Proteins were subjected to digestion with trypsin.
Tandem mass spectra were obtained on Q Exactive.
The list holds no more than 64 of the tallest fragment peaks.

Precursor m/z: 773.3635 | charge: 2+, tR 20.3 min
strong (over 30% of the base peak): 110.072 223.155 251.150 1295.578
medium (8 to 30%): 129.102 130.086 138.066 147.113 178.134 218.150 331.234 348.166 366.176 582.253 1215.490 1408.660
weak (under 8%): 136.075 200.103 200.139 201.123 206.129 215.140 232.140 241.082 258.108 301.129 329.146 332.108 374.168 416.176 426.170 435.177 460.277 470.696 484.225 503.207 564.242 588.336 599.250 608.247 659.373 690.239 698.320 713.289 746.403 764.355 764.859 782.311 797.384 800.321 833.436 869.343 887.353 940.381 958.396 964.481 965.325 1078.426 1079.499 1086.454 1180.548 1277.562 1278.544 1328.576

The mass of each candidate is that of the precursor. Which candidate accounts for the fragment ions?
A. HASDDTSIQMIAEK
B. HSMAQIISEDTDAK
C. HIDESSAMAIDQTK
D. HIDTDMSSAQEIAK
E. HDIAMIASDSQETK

Result: D, HIDTDMSSAQEIAK.

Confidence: secure, 99%
What each peak is:
| m/z | ion |
|---|---|
| 147.113 | y1 |
| 218.150 | y2 |
| 331.234 | y3 |
| 460.277 | y4 |
| 588.336 | y5 |
| 659.373 | y6 |
| 746.403 | y7 |
| 833.436 | y8 |
| 964.481 | y9 |
| 1079.499 | y10 |
| 1180.548 | y11 |
| 1295.578 | y12 |
| 1408.660 | y13 |
| 251.150 | b2 |
| 366.176 | b3 |
| 582.253 | b5 |
| 713.289 | b6 |
| 800.321 | b7 |
| 887.353 | b8 |
| 958.396 | b9 |
| 1086.454 | b10 |
| 1215.490 | b11 |
| 608.247 | b11²⁺ |
| 1328.576 | b12 |
| 129.102 | y1-H2O |
| 130.086 | y1-NH3 |
| 200.139 | y2-H2O |
| 201.123 | y2-NH3 |
| 1277.562 | y12-H2O |
| 1278.544 | y12-NH3 |
| 348.166 | b3-H2O |
| 564.242 | b5-H2O |
| 782.311 | b7-H2O |
| 869.343 | b8-H2O |
| 435.177 | b8-H2O²⁺ |
| 940.381 | b9-H2O |
| 470.696 | b9-H2O²⁺ |
| 599.250 | b11-H2O²⁺ |
| 223.155 | a2 |
| 764.355 | prec-H2O²⁺ |
| 200.103 | internal-AQ |
| 258.108 | internal-QE |
| 329.146 | internal-AQE |
| 332.108 | internal-DTD |
| 374.168 | internal-SSAQ |
| 416.176 | internal-SAQE |
| 110.072 | imm(H) |
| 764.859 | prec-H2O²⁺ isotope |